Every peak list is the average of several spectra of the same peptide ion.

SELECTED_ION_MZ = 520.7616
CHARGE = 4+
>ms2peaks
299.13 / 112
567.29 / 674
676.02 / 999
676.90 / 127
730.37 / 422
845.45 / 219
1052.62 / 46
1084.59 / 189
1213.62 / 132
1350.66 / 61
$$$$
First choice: HEATRPLVFSPN[+0.9840]YYQTR (confidence 60%) or none of these (confidence 40%)
Assigned peaks: 567.29 [y4] | 676.02 [b12++] | 730.37 [y5] | 845.45 [y6] | 1350.66 [b12]

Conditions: Sample: Escherichia coli. The technique used to fragment the peptides was HCD. The fragment scans are low resolution (about ±0.5 m/z).